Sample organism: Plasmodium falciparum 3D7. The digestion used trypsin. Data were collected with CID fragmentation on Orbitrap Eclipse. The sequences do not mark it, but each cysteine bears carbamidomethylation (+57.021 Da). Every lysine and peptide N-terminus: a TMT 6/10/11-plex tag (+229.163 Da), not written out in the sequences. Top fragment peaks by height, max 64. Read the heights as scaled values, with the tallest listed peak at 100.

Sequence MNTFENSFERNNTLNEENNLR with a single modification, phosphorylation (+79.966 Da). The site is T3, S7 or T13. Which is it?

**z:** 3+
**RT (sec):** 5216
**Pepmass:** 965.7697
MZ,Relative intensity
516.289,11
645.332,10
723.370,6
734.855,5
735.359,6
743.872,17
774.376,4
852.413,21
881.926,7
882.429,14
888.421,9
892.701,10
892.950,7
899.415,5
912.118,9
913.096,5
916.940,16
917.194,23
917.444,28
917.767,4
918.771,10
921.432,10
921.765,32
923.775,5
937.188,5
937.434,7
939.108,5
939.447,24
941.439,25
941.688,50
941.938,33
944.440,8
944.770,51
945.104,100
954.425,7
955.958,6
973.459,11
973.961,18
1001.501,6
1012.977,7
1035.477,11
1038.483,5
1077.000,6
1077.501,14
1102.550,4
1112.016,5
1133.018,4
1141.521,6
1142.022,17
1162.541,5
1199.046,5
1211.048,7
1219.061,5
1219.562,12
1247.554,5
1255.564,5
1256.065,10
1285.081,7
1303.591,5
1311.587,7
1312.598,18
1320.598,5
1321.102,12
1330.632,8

Site = S7; peptide = MNTFENS(ph)FERNNTLNEENNLR. The ions b4 at 723.370 and b5 at 852.413 fit S7 and not T3. S7 accounts for y12++ at 743.872, y14++ at 881.926 and y11 at 1330.632, which T13 cannot do.

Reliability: 99%
What each peak is: y4 = 516.29, y5 = 645.33, b4 = 723.37, y12-NH3++ = 735.36, y12++ = 743.87, y6 = 774.38, b5 = 852.41, y14++ = 881.93, y7 = 888.42, y16-H3PO4++ = 973.46, y16-H3PO4++ isotope = 973.96, y8 = 1001.50, b7-H3PO4 = 1035.48, b16-H3PO4++ = 1077.00, b16-H3PO4++ isotope = 1077.50, y9 = 1102.55, b17-H3PO4++ = 1141.52, y20-H3PO4++ = 1219.06, y20-H3PO4++ isotope = 1219.56, b19-H3PO4++ = 1255.56, b19-H3PO4++ isotope = 1256.07, b9-H3PO4 = 1311.59, y11 = 1330.63